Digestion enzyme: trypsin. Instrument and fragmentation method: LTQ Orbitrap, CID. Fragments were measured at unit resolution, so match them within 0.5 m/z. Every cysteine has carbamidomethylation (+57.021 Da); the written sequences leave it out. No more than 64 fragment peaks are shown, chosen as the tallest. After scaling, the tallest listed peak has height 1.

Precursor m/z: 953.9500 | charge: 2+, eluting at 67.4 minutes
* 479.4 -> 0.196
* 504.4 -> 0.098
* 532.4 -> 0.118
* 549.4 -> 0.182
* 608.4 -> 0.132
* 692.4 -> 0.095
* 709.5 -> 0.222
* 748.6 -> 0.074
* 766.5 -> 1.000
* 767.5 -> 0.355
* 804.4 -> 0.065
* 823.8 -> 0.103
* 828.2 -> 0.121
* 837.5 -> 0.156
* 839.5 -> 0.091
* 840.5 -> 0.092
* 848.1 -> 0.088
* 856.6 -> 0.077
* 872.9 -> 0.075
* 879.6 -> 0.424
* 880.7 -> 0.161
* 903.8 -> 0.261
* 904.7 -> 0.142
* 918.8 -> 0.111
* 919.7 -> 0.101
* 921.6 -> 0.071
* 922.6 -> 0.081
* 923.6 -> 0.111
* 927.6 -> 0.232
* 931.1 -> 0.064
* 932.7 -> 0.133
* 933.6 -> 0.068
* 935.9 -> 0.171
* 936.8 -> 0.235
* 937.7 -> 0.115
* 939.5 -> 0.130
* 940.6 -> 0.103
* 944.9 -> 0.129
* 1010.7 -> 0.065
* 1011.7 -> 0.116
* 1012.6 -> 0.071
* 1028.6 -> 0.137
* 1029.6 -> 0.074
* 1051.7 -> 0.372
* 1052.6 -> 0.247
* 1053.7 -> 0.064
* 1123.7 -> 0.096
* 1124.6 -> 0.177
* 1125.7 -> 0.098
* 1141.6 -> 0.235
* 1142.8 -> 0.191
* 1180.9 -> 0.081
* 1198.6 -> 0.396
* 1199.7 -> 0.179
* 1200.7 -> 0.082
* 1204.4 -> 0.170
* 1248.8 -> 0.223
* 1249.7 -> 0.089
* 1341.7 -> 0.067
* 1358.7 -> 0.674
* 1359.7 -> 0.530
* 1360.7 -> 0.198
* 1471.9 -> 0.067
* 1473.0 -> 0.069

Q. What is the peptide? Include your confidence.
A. YASNICFTALGTEFGQK
How sure: very strong, 99%
Other contenders: -

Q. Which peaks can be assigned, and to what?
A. y4 479.4, b5-NH3 532.4, b5 549.4, y5 608.4, b6-NH3 or y6-NH3 692.4, y6 or b6 709.5, y7-H2O 748.6, y7 766.5, y7 13C 767.5, b7 856.6, y8 879.6, y8 13C 880.7, b8-H2O 939.5, prec-H2O^2+ 944.9, b9-H2O 1010.7, b9 1028.6, b9 13C 1029.6, y10 1051.7, y10 13C 1052.6, b10-H2O 1123.7, b10-NH3 1124.6, b10-NH3 13C 1125.7, b10 1141.6, y11 or b11 1198.6, y12-NH3 1341.7, y12 1358.7, y12 13C 1359.7, y13 1471.9, y13 13C 1473.0

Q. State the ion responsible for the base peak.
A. m/z 766.5 corresponds to y7, i.e. the last 7 residues (GTEFGQK), charge 1+.

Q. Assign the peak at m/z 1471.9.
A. m/z: 1471.9 | Ion: y13 | Description: the last 13 residues (ICFTALGTEFGQK), charge 1+

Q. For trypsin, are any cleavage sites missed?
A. No, none.

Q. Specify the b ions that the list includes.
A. b5, b7, b9 and b10.